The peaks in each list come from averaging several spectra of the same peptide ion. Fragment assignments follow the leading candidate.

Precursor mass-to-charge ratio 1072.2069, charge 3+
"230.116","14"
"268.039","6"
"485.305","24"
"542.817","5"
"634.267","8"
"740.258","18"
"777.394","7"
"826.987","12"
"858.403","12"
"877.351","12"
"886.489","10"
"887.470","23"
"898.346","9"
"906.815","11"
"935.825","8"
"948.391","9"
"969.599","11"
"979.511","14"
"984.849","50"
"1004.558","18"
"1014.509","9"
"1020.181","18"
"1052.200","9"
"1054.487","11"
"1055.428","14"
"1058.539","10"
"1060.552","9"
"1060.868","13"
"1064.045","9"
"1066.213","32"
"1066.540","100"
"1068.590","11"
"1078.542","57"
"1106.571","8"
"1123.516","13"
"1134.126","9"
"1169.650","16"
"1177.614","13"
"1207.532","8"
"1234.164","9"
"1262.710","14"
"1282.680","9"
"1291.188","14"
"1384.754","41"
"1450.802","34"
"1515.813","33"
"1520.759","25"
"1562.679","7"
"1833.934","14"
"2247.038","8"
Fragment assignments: 969.599 y8; 485.305 y8++; 542.817 y9++; 826.987 y14++; 1004.558 y17++; 1134.126 y19++; 1169.650 y20++; 1234.164 y21++; 1291.188 y22++; 935.825 y24+++; 984.849 y25+++; 634.267 b5; 877.351 b7; 948.391 b8; 1207.532 b10; 1562.679 b13; 1123.516 b19++; 1520.759 b26++; 1282.680 y22-NH3++; 1066.213 p-H2O+++; 1066.540 p-NH3+++
Top hit: FDFSHNEAMKPEEIRAVEDLVNAQIRR (90%)
Modifications: none
Molecular formula: C139H220N42O44S
Calculated mass: 3213.5989 Da
Explained intensity: 47%
Bonds covered: 11 of 26

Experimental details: The sample is from Escherichia coli. Ions fragmented via HCD.